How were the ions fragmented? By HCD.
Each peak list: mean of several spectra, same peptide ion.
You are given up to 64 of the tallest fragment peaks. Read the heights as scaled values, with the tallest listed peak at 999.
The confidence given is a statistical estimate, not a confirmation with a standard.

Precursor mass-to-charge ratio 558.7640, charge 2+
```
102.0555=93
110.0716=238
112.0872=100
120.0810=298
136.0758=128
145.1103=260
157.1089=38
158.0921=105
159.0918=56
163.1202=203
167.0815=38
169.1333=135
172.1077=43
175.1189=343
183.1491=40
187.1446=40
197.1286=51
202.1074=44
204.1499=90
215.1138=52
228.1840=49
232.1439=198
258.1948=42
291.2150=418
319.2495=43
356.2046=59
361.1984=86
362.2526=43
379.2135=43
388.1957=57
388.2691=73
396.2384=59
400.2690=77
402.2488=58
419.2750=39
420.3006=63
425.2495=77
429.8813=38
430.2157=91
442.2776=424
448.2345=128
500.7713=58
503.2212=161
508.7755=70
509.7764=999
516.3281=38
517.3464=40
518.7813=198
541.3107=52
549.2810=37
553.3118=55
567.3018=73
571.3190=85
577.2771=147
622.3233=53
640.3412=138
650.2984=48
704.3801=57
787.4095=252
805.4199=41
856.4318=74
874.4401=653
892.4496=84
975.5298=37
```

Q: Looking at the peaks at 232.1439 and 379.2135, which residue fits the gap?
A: A residue mass of 147.0684, that of phenylalanine (F), matches the observed gap of 147.0696.

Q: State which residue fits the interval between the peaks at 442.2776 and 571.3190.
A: Taking the difference yields 129.0414, in agreement with glutamate (E), residue mass 129.0426.

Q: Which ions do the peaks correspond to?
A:
y1 175.12
y4 442.28
y5 571.32
b1 232.14
b2 379.21
y1-H2O 157.11
y1-NH3 158.09
y2-NH3 215.11
y4-NH3 425.25
y5-H2O 553.31
y6-H3PO4 640.34
b2-H2O 361.20
b3-H3PO4 448.23
b4-H3PO4 577.28
b6-H3PO4 787.41
a1 204.15
parent-H3PO4 2+ 509.78
immonium E 102.06
immonium R-NH3 112.09
immonium F 120.08
cleaved tag 145.11

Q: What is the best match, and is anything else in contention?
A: [+144.1021]-SFS[+79.9663]EPLGR 0.95

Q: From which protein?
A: Myeloid leukemia factor 1 (Mlf1, Q9QWV4), residues 32 to 39.

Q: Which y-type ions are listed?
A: y1, y4 and y5.